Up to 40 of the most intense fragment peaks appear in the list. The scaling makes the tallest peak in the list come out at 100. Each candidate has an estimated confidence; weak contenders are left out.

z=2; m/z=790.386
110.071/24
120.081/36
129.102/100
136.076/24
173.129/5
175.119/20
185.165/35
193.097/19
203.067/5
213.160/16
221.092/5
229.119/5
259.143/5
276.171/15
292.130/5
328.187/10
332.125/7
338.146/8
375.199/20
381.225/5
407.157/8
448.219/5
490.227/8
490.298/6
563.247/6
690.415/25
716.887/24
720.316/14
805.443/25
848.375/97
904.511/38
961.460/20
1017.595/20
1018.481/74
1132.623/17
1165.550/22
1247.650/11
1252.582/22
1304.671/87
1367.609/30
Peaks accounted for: 120.081 [imm. F], 175.119 [y1], 185.165 [a2], 203.067 [internal DS], 213.160 [b2], 229.119 [internal LD], 292.130 [internal SFG], 328.187 [b3], 375.199 [y3], 407.157 [internal DSFG], 490.227 [y4], 720.316 [y6], 848.375 [y8], 961.460 [y9], 1018.481 [y10], 1165.550 [y11], 1252.582 [y12], 1367.609 [y13]
Sequence: VLDSFGIGATEDAER [99%]
Molecular formula: C67H106N18O26 | Intensity explained: 48% | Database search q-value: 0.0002 | Specificity: one end was not made by the enzyme | Order taken from the database: V1-L2, G8-A9, T10-E11, A13-E14

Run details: The peptides result from digestion with trypsin. Spectra were acquired by HCD fragmentation.